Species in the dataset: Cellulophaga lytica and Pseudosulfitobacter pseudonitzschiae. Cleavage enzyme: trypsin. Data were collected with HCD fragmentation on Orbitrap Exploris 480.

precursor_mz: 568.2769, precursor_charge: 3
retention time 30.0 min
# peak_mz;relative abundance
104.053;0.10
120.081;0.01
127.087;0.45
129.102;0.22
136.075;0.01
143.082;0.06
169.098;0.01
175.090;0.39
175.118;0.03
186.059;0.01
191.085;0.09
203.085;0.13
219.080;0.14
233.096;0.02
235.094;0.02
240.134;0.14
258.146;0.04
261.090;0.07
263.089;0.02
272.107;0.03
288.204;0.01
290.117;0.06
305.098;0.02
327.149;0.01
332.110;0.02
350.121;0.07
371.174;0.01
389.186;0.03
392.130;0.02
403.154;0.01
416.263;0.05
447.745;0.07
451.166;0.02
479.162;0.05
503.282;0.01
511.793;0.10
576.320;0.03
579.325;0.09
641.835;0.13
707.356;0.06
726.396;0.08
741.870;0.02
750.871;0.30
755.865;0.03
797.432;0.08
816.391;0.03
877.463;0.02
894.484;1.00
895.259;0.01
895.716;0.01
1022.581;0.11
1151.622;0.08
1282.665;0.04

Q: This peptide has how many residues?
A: Residue count: 14.

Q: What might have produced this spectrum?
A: AMSMMEKPAFYQLR
Est. probability: 99%

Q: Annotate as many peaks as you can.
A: 104.053 -> immonium M | 120.081 -> immonium F | 136.075 -> immonium Y | 169.098 -> int. PA | 175.090 -> a2+ | 175.118 -> y1+ | 191.085 -> int. MS-CO | 203.085 -> b2+ | 219.080 -> int. MS | 233.096 -> int. ME-CO | 235.094 -> int. MM-CO | 240.134 -> int. EK-H2O | 258.146 -> int. EK | 261.090 -> int. ME | 263.089 -> int. MM | 272.107 -> b3-H2O+ | 288.204 -> y2+ | 290.117 -> b3+ | 332.110 -> int. MSM-H2O | 350.121 -> int. MSM | 371.174 -> int. MEK-H2O | 389.186 -> int. MEK | 392.130 -> int. MME | 416.263 -> y3+ | 447.745 -> y7++ | 479.162 -> int. SMME | 503.282 -> y8-NH3++ | 511.793 -> y8++ | 576.320 -> y9++ | 579.325 -> y4+ | 641.835 -> y10++ | 707.356 -> y11++ | 726.396 -> y5+ | 741.870 -> y12-H2O++ | 750.871 -> y12++ | 797.432 -> y6+ | 816.391 -> y13++ | 877.463 -> y7-NH3+ | 894.484 -> y7+ | 1022.581 -> y8+ | 1151.622 -> y9+ | 1282.665 -> y10+

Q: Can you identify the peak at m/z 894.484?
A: m/z: 894.484 | Ion: y7+ | Description: the last 7 residues (PAFYQLR), charge 1+

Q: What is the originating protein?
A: Uncharacterized protein (Celly_3159, F0RE21, Cellulophaga lytica), residues 220 to 233.